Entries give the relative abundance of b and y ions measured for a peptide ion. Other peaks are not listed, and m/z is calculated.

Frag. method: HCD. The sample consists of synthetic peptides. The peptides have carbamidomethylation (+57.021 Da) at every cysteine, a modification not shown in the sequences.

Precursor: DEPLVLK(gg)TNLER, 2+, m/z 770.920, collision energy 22
[
175.119 : 0.030 <y1>
245.077 : 0.030 <b2>
304.162 : 0.030 <y2>
342.130 : 0.060 <b3>
417.246 : 0.010 <y3>
455.214 : 0.110 <b4>
531.289 : 0.040 <y4>
543.817 : 0.020 <y8²⁺>
554.282 : 0.180 <b5>
632.336 : 0.120 <y5>
648.885 : 1.000 <y10²⁺>
667.366 : 0.080 <b6>
713.407 : 0.040 <y11²⁺>
874.474 : 0.180 <y6>
909.504 : 0.040 <b7>
987.558 : 0.330 <y7>
1010.552 : 0.020 <b8>
1086.627 : 0.130 <y8>
1199.711 : 0.020 <y9>
1237.679 : 0.020 <b10>
1296.763 : 0.040 <y10>
1366.721 : 0.010 <b11>
]

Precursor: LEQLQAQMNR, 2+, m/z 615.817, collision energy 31
[
175.119 : 0.120 <y1>
243.134 : 0.350 <b2>
289.162 : 0.150 <y2>
371.193 : 0.580 <b3>
420.202 : 0.220 <y3>
484.277 : 0.090 <b4>
494.753 : 0.030 <y8²⁺>
548.261 : 0.330 <y4>
612.335 : 0.020 <b5>
619.298 : 0.810 <y5>
747.357 : 1.000 <y6>
860.441 : 0.690 <y7>
988.499 : 0.550 <y8>
1117.542 : 0.110 <y9>
]

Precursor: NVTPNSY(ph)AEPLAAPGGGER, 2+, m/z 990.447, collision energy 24
[
214.119 : 0.050 <b2>
315.166 : 0.050 <b3>
526.262 : 0.010 <b5>
572.279 : 0.370 <y6>
613.294 : 0.010 <b6>
643.316 : 0.180 <y7>
714.353 : 0.060 <y8>
833.367 : 1.000 <y16²⁺>
856.324 : 0.020 <b7>
883.891 : 0.470 <y17²⁺>
924.490 : 0.300 <y10>
927.361 : 0.020 <b8>
1053.532 : 0.050 <y11>
1056.403 : 0.120 <b9>
1124.569 : 0.040 <y12>
1266.540 : 0.020 <b11>
1337.577 : 0.050 <b12>
1367.599 : 0.020 <y13>
1408.614 : 0.100 <b13>
1454.631 : 0.020 <y14>
1665.727 : 0.060 <y16>
]

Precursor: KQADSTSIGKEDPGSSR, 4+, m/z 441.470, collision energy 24
[
175.095 : 0.010 <y3²⁺>
175.119 : 0.010 <y1>
252.132 : 0.250 <y5²⁺>
262.151 : 0.050 <y2>
265.632 : 0.010 <b5²⁺>
316.156 : 0.020 <b6²⁺>
349.183 : 0.250 <y3>
378.191 : 0.060 <y11³⁺>
406.204 : 0.190 <y4>
411.874 : 0.020 <y12³⁺>
438.215 : 0.060 <y8²⁺>
443.225 : 0.110 <b4>
466.725 : 1.000 <y9²⁺>
503.257 : 0.340 <y5>
523.267 : 0.520 <y10²⁺>
530.257 : 0.150 <b5>
566.783 : 0.780 <y11²⁺>
573.293 : 0.010 <b11²⁺>
617.307 : 0.030 <y12²⁺>
618.284 : 0.040 <y6>
630.807 : 0.320 <b12²⁺>
631.305 : 0.340 <b6>
707.844 : 0.020 <b14²⁺>
718.337 : 0.170 <b7>
747.327 : 0.070 <y7>
932.443 : 0.020 <y9>
]

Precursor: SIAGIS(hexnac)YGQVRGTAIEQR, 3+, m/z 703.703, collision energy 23
[
201.123 : 0.480 <b2>
272.160 : 0.190 <b3>
303.178 : 0.100 <y2>
329.182 : 0.140 <b4>
442.266 : 0.090 <b5>
465.759 : 0.030 <y8²⁺>
579.323 : 0.030 <y10²⁺>
607.834 : 0.180 <y11²⁺>
689.365 : 0.270 <y12²⁺>
834.421 : 0.660 <y13²⁺>
890.963 : 0.130 <y14²⁺>
919.474 : 0.520 <y15²⁺>
954.992 : 1.000 <y16²⁺>
]

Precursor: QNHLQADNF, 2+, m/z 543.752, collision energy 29
[
166.086 : 1.000 <y1>
280.129 : 0.300 <y2>
380.168 : 0.320 <b3>
404.191 : 0.220 <b7²⁺>
461.212 : 0.190 <b8²⁺>
493.252 : 0.600 <b4>
621.310 : 0.740 <b5>
692.347 : 0.260 <b6>
807.374 : 0.910 <b7>
921.417 : 0.590 <b8>
]

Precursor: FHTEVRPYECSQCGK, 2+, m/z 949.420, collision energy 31
[
147.113 : 0.120 <y1>
204.134 : 0.270 <y2>
285.135 : 1.000 <b2>
364.165 : 0.650 <y3>
386.182 : 0.140 <b3>
492.223 : 0.070 <y4>
515.225 : 0.180 <b4>
579.255 : 0.140 <y5>
614.293 : 0.120 <b5>
739.286 : 0.230 <y6>
767.841 : 0.110 <b12²⁺>
770.394 : 0.300 <b6>
807.356 : 0.220 <y13²⁺>
847.856 : 0.090 <b13²⁺>
875.885 : 0.370 <y14²⁺>
876.367 : 0.440 <b14²⁺>
1030.510 : 0.080 <b8>
1128.445 : 0.260 <y9>
1159.553 : 0.200 <b9>
1284.546 : 0.120 <y10>
1319.584 : 0.080 <b10>
1383.614 : 0.190 <y11>
1406.616 : 0.100 <b11>
1512.657 : 0.140 <y12>
1534.674 : 0.220 <b12>
1613.705 : 0.330 <y13>
]

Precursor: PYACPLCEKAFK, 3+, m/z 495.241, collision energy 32
[
147.113 : 0.210 <y1>
261.123 : 0.310 <b2>
294.181 : 0.160 <y2>
332.160 : 0.230 <b3>
365.218 : 0.180 <y3>
391.697 : 0.070 <y6²⁺>
448.239 : 0.040 <y7²⁺>
492.191 : 1.000 <b4>
493.313 : 0.190 <y4>
496.765 : 0.630 <y8²⁺>
576.781 : 0.410 <y9²⁺>
589.244 : 0.230 <b5>
595.770 : 0.040 <b10²⁺>
612.299 : 0.140 <y10²⁺>
622.356 : 0.210 <y5>
693.831 : 0.130 <y11²⁺>
702.328 : 0.090 <b6>
782.387 : 0.730 <y6>
862.359 : 0.010 <b7>
895.471 : 0.180 <y7>
991.401 : 0.020 <b8>
992.523 : 0.940 <y8>
1152.554 : 0.080 <y9>
]

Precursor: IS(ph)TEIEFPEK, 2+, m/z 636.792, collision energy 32
[
147.113 : 0.170 <y1>
276.155 : 0.070 <y2>
281.090 : 0.080 <b2>
373.208 : 1.000 <y3>
520.277 : 0.510 <y4>
649.319 : 0.310 <y5>
762.403 : 0.310 <y6>
891.446 : 0.150 <y7>
992.494 : 0.160 <y8>
1159.492 : 0.060 <y9>
]